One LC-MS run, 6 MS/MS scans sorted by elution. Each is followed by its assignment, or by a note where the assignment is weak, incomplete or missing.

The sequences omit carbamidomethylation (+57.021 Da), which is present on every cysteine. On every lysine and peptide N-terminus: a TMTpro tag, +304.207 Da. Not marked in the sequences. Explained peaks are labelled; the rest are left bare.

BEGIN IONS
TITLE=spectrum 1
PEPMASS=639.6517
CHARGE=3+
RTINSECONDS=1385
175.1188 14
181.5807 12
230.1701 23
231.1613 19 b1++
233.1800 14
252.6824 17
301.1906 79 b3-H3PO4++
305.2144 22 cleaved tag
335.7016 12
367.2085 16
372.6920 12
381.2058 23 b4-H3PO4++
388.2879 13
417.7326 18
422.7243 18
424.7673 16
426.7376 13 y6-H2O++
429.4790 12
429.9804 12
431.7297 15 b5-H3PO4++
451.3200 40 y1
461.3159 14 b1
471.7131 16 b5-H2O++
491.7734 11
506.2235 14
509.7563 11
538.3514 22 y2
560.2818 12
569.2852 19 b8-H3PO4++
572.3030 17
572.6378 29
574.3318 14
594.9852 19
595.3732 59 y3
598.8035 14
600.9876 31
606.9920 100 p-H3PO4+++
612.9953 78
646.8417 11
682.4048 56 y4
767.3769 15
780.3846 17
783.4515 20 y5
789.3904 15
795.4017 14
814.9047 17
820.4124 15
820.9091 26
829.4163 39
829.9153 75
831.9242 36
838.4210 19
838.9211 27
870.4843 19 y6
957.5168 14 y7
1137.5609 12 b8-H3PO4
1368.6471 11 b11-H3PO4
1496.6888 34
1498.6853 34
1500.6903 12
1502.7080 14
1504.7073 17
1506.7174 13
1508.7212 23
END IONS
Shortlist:
1. RAS(ph)CTSSTSGSK (very strong)
Monoisotopic mass: 1915.9320 Da | Mass error: +0.7 ppm | Species: Homo sapiens

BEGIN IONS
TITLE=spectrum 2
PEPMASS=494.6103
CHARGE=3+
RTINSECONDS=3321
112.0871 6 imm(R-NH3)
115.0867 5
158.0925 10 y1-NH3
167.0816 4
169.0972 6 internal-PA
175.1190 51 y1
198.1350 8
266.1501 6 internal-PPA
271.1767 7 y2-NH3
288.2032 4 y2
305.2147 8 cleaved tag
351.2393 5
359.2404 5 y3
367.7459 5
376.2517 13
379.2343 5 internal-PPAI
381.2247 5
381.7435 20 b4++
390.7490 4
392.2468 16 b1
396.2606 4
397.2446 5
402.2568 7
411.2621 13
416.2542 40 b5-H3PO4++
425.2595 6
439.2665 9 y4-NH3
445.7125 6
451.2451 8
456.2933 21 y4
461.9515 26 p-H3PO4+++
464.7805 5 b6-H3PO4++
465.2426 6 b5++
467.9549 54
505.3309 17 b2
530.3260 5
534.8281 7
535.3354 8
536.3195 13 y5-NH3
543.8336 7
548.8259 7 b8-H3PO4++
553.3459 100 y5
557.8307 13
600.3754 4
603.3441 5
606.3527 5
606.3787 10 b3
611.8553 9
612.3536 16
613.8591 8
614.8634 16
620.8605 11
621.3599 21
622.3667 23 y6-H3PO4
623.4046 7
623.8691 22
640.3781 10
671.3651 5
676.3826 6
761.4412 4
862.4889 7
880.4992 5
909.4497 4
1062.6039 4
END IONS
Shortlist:
1. SLTRS(ph)PPAIR (very strong)
Monoisotopic mass: 1480.8088 Da | Mass error: +0.2 ppm | Species: Homo sapiens

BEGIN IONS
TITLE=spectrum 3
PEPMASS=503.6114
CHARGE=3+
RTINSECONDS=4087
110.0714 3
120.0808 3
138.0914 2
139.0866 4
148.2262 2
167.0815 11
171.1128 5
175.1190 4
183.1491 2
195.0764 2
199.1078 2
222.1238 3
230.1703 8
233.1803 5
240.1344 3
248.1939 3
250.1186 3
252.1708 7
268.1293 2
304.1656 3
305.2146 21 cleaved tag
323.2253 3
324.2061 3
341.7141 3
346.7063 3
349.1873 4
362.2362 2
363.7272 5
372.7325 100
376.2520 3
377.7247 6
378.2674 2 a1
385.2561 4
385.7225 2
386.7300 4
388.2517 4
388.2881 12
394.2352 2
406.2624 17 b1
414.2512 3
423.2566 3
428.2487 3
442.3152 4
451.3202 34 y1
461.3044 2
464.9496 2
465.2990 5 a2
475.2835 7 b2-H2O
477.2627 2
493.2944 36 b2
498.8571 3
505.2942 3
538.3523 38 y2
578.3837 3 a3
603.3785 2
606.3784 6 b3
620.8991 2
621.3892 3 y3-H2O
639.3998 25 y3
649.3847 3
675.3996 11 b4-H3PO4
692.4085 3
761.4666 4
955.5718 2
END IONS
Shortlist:
1. TSLS(ph)PTSK (very strong)
Monoisotopic mass: 1507.8144 Da | Mass error: -1.4 ppm | Species: Homo sapiens

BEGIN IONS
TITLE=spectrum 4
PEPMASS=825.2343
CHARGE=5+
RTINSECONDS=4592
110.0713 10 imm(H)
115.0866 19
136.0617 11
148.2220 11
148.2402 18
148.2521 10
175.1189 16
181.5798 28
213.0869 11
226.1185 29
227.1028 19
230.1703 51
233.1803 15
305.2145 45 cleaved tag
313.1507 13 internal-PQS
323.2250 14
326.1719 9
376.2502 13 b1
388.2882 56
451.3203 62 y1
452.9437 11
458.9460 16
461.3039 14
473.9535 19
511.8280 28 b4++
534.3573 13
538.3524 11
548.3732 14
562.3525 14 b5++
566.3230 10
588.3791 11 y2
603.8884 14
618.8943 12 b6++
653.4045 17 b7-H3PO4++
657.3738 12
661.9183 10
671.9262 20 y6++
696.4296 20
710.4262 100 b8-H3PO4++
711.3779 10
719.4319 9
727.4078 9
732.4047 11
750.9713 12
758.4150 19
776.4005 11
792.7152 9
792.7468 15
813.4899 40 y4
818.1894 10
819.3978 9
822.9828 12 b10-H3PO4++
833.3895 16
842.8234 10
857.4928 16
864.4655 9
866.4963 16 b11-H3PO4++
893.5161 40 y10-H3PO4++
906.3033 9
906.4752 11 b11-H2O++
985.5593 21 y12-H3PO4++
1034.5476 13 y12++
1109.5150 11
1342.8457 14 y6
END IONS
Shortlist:
1. AVKDTLS(ph)NPQSPQPSPYNS(ph)PKPQHK (strong)
2. AVKDTLSNPQS(ph)PQPSPYNS(ph)PKPQHK (very weak)
Localization is not certain.
Monoisotopic mass: 4121.1494 Da | Mass error: -3.5 ppm | Species: Homo sapiens

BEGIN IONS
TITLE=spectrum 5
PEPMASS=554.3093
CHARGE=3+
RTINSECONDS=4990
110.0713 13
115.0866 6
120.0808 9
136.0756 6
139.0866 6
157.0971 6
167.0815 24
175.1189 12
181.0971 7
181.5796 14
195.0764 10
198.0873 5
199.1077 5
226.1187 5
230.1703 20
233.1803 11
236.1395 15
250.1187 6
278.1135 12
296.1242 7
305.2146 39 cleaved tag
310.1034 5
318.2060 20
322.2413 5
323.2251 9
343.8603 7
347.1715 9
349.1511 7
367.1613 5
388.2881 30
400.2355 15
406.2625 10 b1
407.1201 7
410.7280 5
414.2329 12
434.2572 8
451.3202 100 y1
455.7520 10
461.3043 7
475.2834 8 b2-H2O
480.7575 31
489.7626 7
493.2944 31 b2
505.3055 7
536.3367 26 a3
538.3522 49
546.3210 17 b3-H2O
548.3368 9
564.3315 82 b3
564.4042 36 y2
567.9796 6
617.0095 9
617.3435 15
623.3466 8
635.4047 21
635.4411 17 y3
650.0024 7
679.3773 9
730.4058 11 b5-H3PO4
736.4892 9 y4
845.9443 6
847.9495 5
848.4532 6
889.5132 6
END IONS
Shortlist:
1. TSAPS(ph)PTALK (very strong)
Monoisotopic mass: 1659.9094 Da | Mass error: -2.0 ppm | Species: Homo sapiens

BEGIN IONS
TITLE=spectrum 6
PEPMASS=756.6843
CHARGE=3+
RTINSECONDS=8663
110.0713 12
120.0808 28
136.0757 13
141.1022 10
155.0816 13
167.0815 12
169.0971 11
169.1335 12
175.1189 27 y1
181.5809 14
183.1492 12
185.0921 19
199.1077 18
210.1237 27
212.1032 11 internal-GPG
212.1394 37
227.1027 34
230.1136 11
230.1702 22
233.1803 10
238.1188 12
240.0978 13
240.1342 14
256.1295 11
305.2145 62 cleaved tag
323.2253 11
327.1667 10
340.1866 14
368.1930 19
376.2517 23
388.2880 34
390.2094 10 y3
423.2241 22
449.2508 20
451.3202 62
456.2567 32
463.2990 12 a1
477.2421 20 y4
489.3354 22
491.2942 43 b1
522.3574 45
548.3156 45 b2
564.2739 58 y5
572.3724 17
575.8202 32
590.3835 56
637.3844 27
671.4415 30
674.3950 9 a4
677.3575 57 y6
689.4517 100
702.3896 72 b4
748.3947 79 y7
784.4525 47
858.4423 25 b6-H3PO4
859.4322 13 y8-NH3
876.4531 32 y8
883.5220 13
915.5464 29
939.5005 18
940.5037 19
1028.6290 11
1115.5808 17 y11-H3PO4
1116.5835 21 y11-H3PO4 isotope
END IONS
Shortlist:
1. WGPGS(ph)SVGS(ph)LQALSSSQR (weak)
2. WGPGSS(ph)VGS(ph)LQALSSSQR (weak)
3. WGPGS(ph)S(ph)VGSLQALSSSQR (very weak)
Localization is not certain.
Species: Homo sapiens
Probably mixed in: ALTVPELTQQVFDAK, 3+, precursor 756.77. Ions: 451.3202 y1, 489.3354 b2, 522.3574 y2, 590.3835 b3, 637.3844 y3, 689.4517 b4, 784.4525 y4, 883.5220 y5, 915.5464 b6, 1028.6290 b7

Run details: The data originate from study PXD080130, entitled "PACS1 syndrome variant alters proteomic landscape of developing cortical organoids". Species of origin: Homo sapiens. Sample details: material: cortical organoids. The peptides result from digestion with trypsin. Run on Orbitrap Fusion Lumos, fragmented with HCD.